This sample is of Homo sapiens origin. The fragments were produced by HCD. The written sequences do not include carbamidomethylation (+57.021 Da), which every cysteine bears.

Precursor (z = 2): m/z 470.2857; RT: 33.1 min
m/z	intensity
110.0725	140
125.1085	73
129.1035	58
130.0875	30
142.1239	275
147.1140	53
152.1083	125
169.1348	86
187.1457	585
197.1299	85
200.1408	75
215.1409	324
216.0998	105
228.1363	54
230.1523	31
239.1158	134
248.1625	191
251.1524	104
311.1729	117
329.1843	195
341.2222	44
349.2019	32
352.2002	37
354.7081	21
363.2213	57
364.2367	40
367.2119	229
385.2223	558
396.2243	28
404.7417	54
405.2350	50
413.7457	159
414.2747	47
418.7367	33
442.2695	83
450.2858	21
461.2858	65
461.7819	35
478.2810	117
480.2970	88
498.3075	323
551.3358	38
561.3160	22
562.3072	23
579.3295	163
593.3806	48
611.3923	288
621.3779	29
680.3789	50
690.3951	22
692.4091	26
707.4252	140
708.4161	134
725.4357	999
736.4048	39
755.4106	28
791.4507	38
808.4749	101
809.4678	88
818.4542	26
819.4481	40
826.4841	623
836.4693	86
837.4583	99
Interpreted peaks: 147.11 y1+, 248.16 y2+, 385.22 y3+, 498.31 y4+, 611.39 y5+, 725.44 y6+, 363.22 y6++, 826.48 y7+, 413.75 y7++, 215.14 b2+, 329.18 b3+, 442.27 b4+, 692.41 b6+, 129.10 y1-H2O+, 130.09 y1-NH3+, 230.15 y2-H2O+, 367.21 y3-H2O+, 480.30 y4-H2O+, 593.38 y5-H2O+, 707.43 y6-H2O+, 708.42 y6-NH3+, 354.71 y6-NH3++, 808.47 y7-H2O+, 404.74 y7-H2O++, 405.24 y7-NH3++, 197.13 b2-H2O+, 311.17 b3-H2O+, 187.15 a2+, 414.27 a4+, 461.29 parent-H2O++, 200.14 int NL-CO, 216.10 int TN, 228.14 int NL, 239.12 int HT, 251.15 int IH, 341.22 int NLI, 352.20 int IHT, 364.24 int LIH, 478.28 int NLIH, 110.07 immonium H
Peptide call: LTNLIHTK [99%]
Elemental formula: C42H74N12O12 | Theoretical neutral mass: 938.5549 Da | Cleavages seen: 7 of 7 | Protein match: Adenosylhomocysteinase (AHCY, P23526) | Protein positions: 135-142